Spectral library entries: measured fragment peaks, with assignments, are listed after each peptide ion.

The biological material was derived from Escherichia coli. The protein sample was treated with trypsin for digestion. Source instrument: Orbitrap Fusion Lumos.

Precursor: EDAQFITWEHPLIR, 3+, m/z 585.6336
[
159.092 15 imm. W
175.119 25 y1
178.284 7
181.061 12
183.077 7
187.144 6 internal-IT-CO
199.072 17
200.103 35 internal-AQ
215.139 9 internal-IT
217.082 13 a2
227.066 22 b2-H2O
231.113 5
233.165 32 internal-FI-CO
245.077 25 b2
246.091 9
248.139 6 internal-QF-CO
252.098 13
260.140 18 internal-TW-CO
261.160 13 internal-FI
267.109 7 internal-EH
270.109 13
276.135 6 internal-QF
288.134 17 internal-TW
288.203 7 y2
297.120 16
298.104 27 b3-H2O
302.150 6
315.130 32 internal-DAQ
316.114 7 b3
318.203 21 y5²⁺
344.198 6 internal-FIT-H2O
347.172 9 internal-AQF
362.208 10 internal-FIT
382.725 7 y6²⁺
401.288 7 y3
408.151 7
417.177 8 internal-TWE
426.162 29 b4-H2O
467.251 10 y7-NH3²⁺
473.241 8
474.595 7
475.765 29 y7²⁺
498.320 7
498.340 100 y4
517.283 6 y8-H2O²⁺
526.239 7
526.266 7
526.288 85 y8²⁺
528.209 9
554.236 9 internal-TWEH
571.393 9
573.230 12 b5-H2O
582.830 27 y9²⁺
635.374 6
635.399 81 y5
656.365 26 y10²⁺
700.435 12
711.388 7 y11-H2O²⁺
711.883 21 y11-NH3²⁺
764.442 63 y6
771.472 6
950.520 42 y7
1051.567 67 y8
1164.654 10 y9
]
Match confidence: very strong

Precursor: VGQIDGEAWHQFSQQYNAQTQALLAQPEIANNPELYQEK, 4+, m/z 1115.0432
[
178.289 6
185.129 10 internal-AL
186.087 7 internal-GQ
199.108 15 internal-PE-CO
200.103 14 internal-AQ
212.103 6 internal-NP
227.103 48 internal-PE
230.114 15 internal-QT
258.145 6 y2-H2O
276.155 9 y2
285.156 36 b3
298.213 6 internal-ALL
301.151 14 internal-AQT
313.187 13 internal-QAL
340.187 29 internal-PEI
370.246 7 a4
386.204 10 y3-H2O
387.188 11 y3-NH3
398.240 8 b4
404.214 17 y3
411.224 10 internal-PEIA
429.210 7 internal-AQTQ
453.733 6 y7²⁺
513.267 12 b5
525.268 9 internal-PEIAN
567.278 33 y4
622.284 13
639.311 19 internal-PEIANN
680.362 18 y5
758.013 10
763.685 8
772.885 34 y13²⁺
824.379 7
827.909 7 y14-H2O²⁺
828.410 9 y14-H2O²⁺+i
830.050 21
856.394 14 b15²⁺
906.413 9
906.457 100 y7
906.496 6
937.927 7 b16²⁺
994.947 10 b17²⁺
1020.500 21 y8
1030.468 15 b18²⁺
1045.952 8
1093.504 7 b10
1094.497 18 b19²⁺
1134.542 33 y9
1145.023 8 b20²⁺
1200.542 9 b21-NH3²⁺
1205.582 42 y10
1221.565 8 b11
1235.565 8 b22-H2O²⁺
1236.061 16 b22-NH3²⁺
1244.569 25 b22²⁺
1292.603 6 b23-NH3²⁺
1301.110 8 b23²⁺
1318.665 18 y11
1368.633 9 b12
1447.705 7 y12
1527.735 11 y13-NH3
1544.759 98 y13
1583.725 6 b14
1655.797 7 y14-NH3
]
Match confidence: very strong